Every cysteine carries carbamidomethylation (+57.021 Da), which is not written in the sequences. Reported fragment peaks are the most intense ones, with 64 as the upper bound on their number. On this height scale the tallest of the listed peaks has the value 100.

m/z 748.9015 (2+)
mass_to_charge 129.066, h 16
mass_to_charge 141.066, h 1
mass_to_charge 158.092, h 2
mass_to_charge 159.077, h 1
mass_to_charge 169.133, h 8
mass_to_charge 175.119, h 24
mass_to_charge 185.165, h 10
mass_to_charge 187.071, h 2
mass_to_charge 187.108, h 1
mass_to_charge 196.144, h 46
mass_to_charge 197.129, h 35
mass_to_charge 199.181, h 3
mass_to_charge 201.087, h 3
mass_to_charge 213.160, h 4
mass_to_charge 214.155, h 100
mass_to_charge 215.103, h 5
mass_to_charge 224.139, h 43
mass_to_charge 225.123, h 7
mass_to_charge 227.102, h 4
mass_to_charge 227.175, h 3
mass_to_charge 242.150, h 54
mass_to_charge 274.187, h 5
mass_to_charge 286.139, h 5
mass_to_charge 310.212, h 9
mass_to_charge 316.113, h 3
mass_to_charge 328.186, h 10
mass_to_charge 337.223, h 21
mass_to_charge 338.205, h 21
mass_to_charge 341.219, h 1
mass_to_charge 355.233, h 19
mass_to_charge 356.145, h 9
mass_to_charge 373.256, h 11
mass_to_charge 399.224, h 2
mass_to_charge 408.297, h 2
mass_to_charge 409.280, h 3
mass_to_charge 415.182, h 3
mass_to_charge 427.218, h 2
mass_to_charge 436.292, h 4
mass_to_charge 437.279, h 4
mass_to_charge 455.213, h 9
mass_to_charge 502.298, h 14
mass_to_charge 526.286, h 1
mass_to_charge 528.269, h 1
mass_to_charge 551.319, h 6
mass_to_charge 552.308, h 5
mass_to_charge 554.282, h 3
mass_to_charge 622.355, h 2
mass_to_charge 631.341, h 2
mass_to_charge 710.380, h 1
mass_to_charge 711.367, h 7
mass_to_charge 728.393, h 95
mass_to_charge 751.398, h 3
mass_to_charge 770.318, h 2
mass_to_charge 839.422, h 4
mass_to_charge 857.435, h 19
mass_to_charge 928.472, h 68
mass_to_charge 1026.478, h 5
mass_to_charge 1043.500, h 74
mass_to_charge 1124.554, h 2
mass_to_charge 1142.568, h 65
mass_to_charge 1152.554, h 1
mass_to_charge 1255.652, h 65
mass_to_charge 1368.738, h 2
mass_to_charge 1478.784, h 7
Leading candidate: QIIVDAEPEEVVR
Probability correct: 0.99
Modified residues: none
Elemental formula: C65H109N17O23
Calculated mass: 1495.7882 Da
Error: +0.1 ppm
Neutral mass: 1495.788 Da
Ions assigned: 175.119 (y1+), 274.187 (y2+), 373.256 (y3+), 502.298 (y4+), 631.341 (y5+), 728.393 (y6+), 857.435 (y7+), 928.472 (y8+), 1043.500 (y9+), 1142.568 (y10+), 1255.652 (y11+), 1368.738 (y12+), 242.150 (b2+), 355.233 (b3+), 1124.554 (b10+), 158.092 (y1-NH3+), 710.380 (y6-H2O+), 711.367 (y6-NH3+), 839.422 (y7-H2O+), 1026.478 (y9-NH3+), 224.139 (b2-H2O+), 225.123 (b2-NH3+), 337.223 (b3-H2O+), 338.205 (b3-NH3+), 436.292 (b4-H2O+), 437.279 (b4-NH3+), 551.319 (b5-H2O+), 552.308 (b5-NH3+), 622.355 (b6-H2O+), 751.398 (b7-H2O+), 214.155 (a2+), 159.077 (int(DA-CO)), 185.165 (int(IV-CO)), 187.071 (int(DA)), 187.108 (int(VD-CO)), 199.181 (int(II-CO)), 201.087 (int(AE)), 213.160 (int(IV)), 215.103 (int(VD)), 227.102 (int(EP)), 227.175 (int(II)), 286.139 (int(VDA)), 316.113 (int(DAE)), 328.186 (int(IVD)), 356.145 (int(EPE)), 399.224 (int(IVDA)), 415.182 (int(VDAE)), 455.213 (int(PEEV)), 554.282 (int(PEEVV))

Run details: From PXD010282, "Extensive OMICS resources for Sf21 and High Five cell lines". Species listed for the study: Spodoptera frugiperda and Trichoplusia ni. Sample details: strain: Sf21; material: cells; extract: tryptic peptides, high pH reversed-phase prefractionated; method: MaxQuant Andromeda peak list, HCD FTMS. Proteolytic enzyme: trypsin. Fragment peaks have been charge-reduced to 1+ wherever their charge could be determined.